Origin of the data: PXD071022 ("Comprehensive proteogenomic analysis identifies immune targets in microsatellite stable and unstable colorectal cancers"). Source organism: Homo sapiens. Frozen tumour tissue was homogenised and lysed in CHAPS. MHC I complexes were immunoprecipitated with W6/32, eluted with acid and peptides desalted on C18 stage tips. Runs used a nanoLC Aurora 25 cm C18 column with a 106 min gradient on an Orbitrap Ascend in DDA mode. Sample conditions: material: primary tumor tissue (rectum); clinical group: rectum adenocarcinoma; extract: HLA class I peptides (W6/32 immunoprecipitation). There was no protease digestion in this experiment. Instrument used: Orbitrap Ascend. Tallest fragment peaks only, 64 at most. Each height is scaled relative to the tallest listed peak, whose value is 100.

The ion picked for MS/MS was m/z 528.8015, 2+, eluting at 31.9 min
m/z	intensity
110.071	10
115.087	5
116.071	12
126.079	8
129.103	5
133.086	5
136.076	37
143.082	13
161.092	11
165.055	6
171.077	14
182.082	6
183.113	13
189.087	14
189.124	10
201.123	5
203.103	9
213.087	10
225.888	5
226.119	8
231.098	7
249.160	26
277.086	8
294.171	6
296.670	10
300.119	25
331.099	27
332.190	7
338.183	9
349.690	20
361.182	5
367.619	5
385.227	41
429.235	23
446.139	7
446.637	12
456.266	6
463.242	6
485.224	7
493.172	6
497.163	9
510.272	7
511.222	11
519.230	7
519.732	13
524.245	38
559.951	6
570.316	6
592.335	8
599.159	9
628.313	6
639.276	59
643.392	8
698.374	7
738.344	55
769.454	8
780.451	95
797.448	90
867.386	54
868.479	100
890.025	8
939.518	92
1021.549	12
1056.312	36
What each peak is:
ion	m/z
y2	189.12
y6	643.39
y7	780.45
b4	570.32
b5	698.37
b5 2+	349.69
b6	797.45
b7	868.48
b8	939.52
a2	249.16
a6	769.45
int. AA-CO	115.09
int. AA	143.08
H immonium	110.07
Y immonium	136.08
Proposed sequence: YLHRQVAAV
Match confidence: 0.99
Modified residues: none | Mass error: +0.8 ppm | Cleavages seen: 7 of 8 | Species: Homo sapiens
Apparently also in the isolation window: STEVDGERY/2 at m/z 528.24, with y1 182.08, b2 189.09, y2 338.18, y4 524.25, y5 639.28, y6 738.34, y7 867.39